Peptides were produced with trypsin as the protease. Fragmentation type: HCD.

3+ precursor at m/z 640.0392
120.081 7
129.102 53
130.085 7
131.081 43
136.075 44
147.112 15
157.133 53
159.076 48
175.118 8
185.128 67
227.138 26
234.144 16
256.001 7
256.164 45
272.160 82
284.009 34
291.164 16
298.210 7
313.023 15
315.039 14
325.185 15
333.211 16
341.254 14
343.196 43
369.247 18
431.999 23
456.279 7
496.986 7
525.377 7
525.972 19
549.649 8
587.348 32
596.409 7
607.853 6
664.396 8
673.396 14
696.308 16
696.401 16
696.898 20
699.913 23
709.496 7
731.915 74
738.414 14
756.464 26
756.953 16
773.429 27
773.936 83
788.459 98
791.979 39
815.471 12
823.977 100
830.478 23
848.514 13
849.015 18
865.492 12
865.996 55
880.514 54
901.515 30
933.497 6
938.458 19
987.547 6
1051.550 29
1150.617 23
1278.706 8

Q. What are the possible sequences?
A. SALALAIKVLNKTM(ox)DVSK
P(correct): 0.99

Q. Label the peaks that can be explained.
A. 129.102 = y1-H2O, 130.085 = y1-NH3, 131.081 = a2, 147.112 = y1, 157.133 = int AL-CO, 159.076 = b2, 185.128 = int AL, 234.144 = y2, 256.164 = int ALA, 272.160 = b3, 298.210 = int LAL, 325.185 = b4-H2O, 333.211 = y3, 341.254 = int IKV, 343.196 = b4, 369.247 = int ALAL, 456.279 = b5, 549.649 = y15³⁺, 587.348 = y16³⁺, 664.396 = y12-CH4SO²⁺, 696.401 = y12²⁺, 696.898 = y12²⁺ 13C, 699.913 = y13-CH4SO²⁺, 731.915 = y13²⁺, 756.464 = y14-CH4SO²⁺, 788.459 = y14²⁺, 791.979 = y15-CH4SO²⁺, 815.471 = y15-NH3²⁺, 823.977 = y15²⁺, 848.514 = y16-CH4SO²⁺, 849.015 = y16-CH4SO²⁺ 13C, 880.514 = y16²⁺, 938.458 = y8, 987.547 = y9-CH4SO, 1051.550 = y9, 1150.617 = y10, 1278.706 = y11